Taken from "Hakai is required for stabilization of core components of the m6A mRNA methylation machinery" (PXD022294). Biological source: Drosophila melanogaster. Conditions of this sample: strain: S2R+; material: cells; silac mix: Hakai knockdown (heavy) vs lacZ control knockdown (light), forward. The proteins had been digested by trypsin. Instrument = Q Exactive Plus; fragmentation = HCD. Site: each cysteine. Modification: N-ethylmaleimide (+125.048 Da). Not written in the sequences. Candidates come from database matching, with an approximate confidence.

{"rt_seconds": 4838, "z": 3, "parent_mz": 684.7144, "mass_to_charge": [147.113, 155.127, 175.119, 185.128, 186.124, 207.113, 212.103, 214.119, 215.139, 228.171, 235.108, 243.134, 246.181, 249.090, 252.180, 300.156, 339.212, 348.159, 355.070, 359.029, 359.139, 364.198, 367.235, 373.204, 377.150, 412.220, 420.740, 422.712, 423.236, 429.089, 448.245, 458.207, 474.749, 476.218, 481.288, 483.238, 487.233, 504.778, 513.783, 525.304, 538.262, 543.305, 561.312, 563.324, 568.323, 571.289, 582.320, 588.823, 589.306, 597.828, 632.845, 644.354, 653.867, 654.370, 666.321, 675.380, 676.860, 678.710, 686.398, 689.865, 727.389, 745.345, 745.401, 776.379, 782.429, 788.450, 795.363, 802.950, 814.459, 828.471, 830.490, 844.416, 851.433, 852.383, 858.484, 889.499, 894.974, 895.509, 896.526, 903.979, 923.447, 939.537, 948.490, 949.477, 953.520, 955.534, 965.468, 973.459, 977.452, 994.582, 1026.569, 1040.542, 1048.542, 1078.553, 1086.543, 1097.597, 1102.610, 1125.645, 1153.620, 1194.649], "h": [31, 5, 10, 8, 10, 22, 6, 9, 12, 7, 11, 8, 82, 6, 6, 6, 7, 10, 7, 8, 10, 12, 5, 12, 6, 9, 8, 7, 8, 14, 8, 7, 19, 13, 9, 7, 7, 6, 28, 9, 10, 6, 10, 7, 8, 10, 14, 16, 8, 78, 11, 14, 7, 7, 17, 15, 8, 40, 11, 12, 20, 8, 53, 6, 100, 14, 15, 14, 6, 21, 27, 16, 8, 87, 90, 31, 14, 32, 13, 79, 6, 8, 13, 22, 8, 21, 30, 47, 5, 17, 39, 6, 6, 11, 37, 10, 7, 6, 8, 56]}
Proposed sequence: RQPVYTIPAHTNLISDVK 99%
PTMs: none; Formula: C92H150N26O27; Error: +2.4 ppm; Taxon: Drosophila melanogaster; Measured neutral mass: 2051.121 Da; Residues whose order the peaks leave open: R1-V4, S15-D16
Labelled peaks:
147.113  y1
215.139  int. TI
228.171  y2-H2O
246.181  y2
364.198  b6-H2O++
373.204  b6++
420.740  b7-H2O++
448.245  y4
481.288  b4
582.320  b10++
588.823  y11-H2O++
597.828  y11++
632.845  b11++
644.354  b5
654.370  y12++
678.710  prec-H2O+++
689.865  b12++
727.389  b6-H2O
745.401  b6
788.450  y7
802.950  b14++
830.490  a7
858.484  b7
889.499  y8
894.974  b16-H2O++
903.979  b16++
953.520  b17++
955.534  b8
1026.569  b9
1097.597  y10
1194.649  y11
Looks chimeric with: KGESQTNVEIIGEQDFTR/3 at m/z 684.34, with y1 175.119, b2 186.124, y3 423.236, y4 538.262, y5 666.321, b7 745.345, y6 795.363, b8 844.416, y7 852.383, y8 965.468, b9 973.459, y9 1078.553, b10 1086.543